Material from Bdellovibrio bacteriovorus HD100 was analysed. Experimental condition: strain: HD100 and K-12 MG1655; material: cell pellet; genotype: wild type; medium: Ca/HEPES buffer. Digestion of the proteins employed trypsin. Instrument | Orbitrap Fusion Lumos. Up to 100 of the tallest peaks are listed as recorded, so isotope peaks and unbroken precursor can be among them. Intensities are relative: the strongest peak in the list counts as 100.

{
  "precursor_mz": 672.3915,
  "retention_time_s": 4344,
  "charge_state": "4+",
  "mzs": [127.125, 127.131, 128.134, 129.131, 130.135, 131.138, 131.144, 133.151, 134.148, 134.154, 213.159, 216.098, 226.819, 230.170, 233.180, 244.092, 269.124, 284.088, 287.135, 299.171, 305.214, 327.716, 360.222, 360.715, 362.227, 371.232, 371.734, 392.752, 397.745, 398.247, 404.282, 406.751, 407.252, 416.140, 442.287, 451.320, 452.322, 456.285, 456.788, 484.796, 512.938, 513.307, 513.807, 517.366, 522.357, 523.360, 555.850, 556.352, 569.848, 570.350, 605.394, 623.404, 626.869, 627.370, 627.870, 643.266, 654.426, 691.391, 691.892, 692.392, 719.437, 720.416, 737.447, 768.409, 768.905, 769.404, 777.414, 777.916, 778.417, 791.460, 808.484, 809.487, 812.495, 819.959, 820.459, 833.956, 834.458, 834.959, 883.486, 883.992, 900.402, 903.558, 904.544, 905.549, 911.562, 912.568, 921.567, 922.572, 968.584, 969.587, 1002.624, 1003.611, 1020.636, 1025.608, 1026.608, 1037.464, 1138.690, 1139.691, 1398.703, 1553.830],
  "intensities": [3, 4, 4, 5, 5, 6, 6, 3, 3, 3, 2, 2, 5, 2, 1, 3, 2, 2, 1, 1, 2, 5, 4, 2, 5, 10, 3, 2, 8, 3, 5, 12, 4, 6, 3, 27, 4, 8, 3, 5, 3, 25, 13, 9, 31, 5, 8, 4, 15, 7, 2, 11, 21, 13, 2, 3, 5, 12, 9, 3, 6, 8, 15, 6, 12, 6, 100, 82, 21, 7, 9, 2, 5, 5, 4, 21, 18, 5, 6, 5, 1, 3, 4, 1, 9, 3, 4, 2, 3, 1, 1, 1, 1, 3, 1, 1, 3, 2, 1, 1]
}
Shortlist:
- [+304.2071]-VIHSAVGGINEGDIVLANTAK[+304.2071] 99%
PTMs: a TMTpro tag on the N-terminus and a TMTpro tag on K21
Calculated monoisotopic mass: 2685.5311 Da
Mass error: +2.2 ppm
Share of listed intensity explained: 94%
Backbone bonds with an ion: 19 of 20
From protein: Translation initiation factor IF-2 (infB, Q6MMS6)
Residues: 801-821
Precursor neutral mass: 2685.537 Da
Residues whose order the peaks leave open: G12-D13
Annotation: b13++ at 777.414, b13++ 13C at 777.916, y2 at 522.357, y1 at 451.320, b8++ at 513.307, b10++ at 626.869, b13++ 13C2 at 778.417, b14++ at 833.956, b14++ 13C at 834.458, y4 at 737.447, b9++ at 569.848, b10++ 13C at 627.370, b8++ 13C at 513.807, b11++ at 691.391, b13-NH3++ at 768.905, b5++ at 406.751, y3 at 623.404, b4++ at 371.232, y5 at 808.484, b6 at 911.562, b2 at 517.366, b11++ 13C at 691.892, y4-NH3 at 720.416, b6++ at 456.285, b5-H2O++ at 397.745, b9++ 13C at 570.350, y5-NH3 at 791.460, b15++ at 883.486, y4-H2O at 719.437, internal NEGD at 416.140, b13-NH3++ 13C at 769.404, reporter ion at 131.138, b13-H2O++ at 768.409, reporter ion at 131.144, b7++ at 484.796, reporter ion at 130.135, y2 13C at 523.360, b5 at 812.495, reporter ion at 129.131, b14++ 13C2 at 834.959, b4-H2O++ at 362.227, b3++ at 327.716, b1 at 404.282, b15++ 13C at 883.992, b3 at 654.426, reporter ion at 128.134, reporter ion at 127.131, y6 at 921.567, b5++ 13C at 407.252, y1 13C at 452.322, y6-NH3 at 904.544, y4-H2O++ at 360.222, reporter ion at 133.151, b6 13C at 912.568, b4++ 13C at 371.734, b6++ 13C at 456.788, reporter ion at 134.148, reporter ion at 127.125, b9 at 1138.690, reporter ion at 134.154, b7 at 968.584, internal NE at 244.092, b8 at 1025.608, y6-H2O at 903.558, b5-H2O++ 13C at 398.247, b11++ 13C2 at 692.392, b10++ 13C2 at 627.870, y3-H2O at 605.394, internal NT at 216.098, intact tag at 305.214, y5 13C at 809.487, y4-NH3++ at 360.715, b9 13C at 1139.691, internal IV at 213.159, y6 13C at 922.572, internal ANT-H2O at 269.124, internal ANT at 287.135, internal LAN at 299.171, y6-NH3 13C at 905.549, y7-NH3 at 1003.611, b7 13C at 969.587, y7-H2O at 1002.624, b8 13C at 1026.608, b13 at 1553.830, y7 at 1020.636